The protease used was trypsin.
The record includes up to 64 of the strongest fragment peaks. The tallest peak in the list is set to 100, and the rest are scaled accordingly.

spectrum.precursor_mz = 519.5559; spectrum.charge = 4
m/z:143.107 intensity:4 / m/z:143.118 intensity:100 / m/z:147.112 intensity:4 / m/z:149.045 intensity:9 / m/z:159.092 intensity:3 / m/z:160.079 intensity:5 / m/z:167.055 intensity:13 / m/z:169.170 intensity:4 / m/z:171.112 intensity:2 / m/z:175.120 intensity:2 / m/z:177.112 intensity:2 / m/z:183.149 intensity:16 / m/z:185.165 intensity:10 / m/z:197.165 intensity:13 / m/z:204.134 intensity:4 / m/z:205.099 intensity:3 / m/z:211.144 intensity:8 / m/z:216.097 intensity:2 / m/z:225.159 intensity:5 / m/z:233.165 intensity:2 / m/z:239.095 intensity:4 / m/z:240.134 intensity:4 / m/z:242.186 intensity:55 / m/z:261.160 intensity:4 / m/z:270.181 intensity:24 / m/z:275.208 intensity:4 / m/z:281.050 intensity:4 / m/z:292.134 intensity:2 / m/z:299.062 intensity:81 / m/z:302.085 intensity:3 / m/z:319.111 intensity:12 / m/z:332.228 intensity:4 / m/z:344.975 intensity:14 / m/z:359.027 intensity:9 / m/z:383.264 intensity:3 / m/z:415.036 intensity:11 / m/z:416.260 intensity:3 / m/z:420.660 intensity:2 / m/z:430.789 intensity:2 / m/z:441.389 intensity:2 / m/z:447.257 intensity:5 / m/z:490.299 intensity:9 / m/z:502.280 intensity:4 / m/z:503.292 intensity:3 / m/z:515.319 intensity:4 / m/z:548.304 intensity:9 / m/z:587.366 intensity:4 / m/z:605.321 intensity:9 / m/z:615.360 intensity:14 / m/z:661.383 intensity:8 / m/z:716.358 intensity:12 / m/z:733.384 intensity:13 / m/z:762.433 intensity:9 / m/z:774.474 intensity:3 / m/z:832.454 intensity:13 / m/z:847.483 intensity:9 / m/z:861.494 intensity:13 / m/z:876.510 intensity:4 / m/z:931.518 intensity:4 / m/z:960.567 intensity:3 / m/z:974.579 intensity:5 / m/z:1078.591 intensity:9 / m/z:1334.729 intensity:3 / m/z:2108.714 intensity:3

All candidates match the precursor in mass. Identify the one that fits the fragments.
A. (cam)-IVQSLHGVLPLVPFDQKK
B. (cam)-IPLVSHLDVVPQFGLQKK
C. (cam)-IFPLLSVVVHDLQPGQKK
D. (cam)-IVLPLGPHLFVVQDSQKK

D, (cam)-IVLPLGPHLFVVQDSQKK. In terms of matched b and y ions, the counts are 7 for A, 3 for B, 4 for C and 11 for D.

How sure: 0.90
Assigned peaks: 143.12 = a1; 147.11 = y1; 171.11 = b1; 183.15 = int LP-28; 211.14 = int LP; 216.10 = int SQ; 233.17 = int LF-28; 242.19 = a2; 261.16 = int LF; 270.18 = b2; 275.21 = y2; 383.26 = b3; 490.30 = y4; 502.28 = int PLGPH; 503.29 = int PLGPH isotope; 605.32 = y5; 615.36 = int PLGPHL; 716.36 = y6-17; 733.38 = y6; 832.45 = y7; 931.52 = y8; 1078.59 = y9